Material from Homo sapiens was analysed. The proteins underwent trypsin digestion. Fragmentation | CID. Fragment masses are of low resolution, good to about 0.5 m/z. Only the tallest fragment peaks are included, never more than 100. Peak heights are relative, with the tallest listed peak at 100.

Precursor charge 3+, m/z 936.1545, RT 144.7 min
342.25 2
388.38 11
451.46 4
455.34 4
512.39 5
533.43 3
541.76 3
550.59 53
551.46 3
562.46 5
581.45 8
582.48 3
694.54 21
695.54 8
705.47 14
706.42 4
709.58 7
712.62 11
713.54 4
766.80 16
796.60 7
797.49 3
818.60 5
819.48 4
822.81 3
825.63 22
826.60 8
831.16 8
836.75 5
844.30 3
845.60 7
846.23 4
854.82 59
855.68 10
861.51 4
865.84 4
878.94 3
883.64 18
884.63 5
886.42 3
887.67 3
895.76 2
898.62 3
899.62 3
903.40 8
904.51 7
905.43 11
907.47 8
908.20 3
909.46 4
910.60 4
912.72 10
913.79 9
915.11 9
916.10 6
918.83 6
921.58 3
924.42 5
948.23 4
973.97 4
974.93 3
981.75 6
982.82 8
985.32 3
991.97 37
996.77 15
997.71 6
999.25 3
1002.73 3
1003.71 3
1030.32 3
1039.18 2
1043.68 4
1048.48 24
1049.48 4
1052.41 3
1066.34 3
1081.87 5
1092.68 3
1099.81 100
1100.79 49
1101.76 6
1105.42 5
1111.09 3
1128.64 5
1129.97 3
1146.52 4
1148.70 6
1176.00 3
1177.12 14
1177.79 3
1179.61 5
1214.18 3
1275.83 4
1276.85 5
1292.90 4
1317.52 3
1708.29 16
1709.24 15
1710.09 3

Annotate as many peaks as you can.
y4 533.43, y6 +GD 705.47, y7 +L 818.60, y9 +PS 1002.73, y10 +P 1099.81, y10(2+) 550.59, y11(2+) +K[TMTpro] 766.80, y12(2+) +E 831.16, y14(2+) +SM[Oxidation] 948.23, y15(2+) +S 991.97, y16(2+) +L 1048.48, b4 455.34, b5 +G 512.39, b7 +SI 712.62, b8 +L 825.63, b9 +S 912.72, b12 +SM[Oxidation]E 1275.83, b13 +K[TMTpro] 1708.29, b13(2+) 854.82, b14(2+) +P 903.40, y3-NH3 388.38, y8-H2O 887.67, b6-H2O 581.45, b7-H2O 694.54, b10-H2O 981.75, b6-H2O M+1 582.48, b7-H2O M+1 695.54, y6 M+1 706.42, b7 M+1 713.54, b8 M+1 826.60, y10 M+1 1100.79, b13 M+1 1709.24

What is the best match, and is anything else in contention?
[Acetyl]-ADLLGSILSSM[Oxidation]EK[TMTpro]PPSLGDQETR, very strong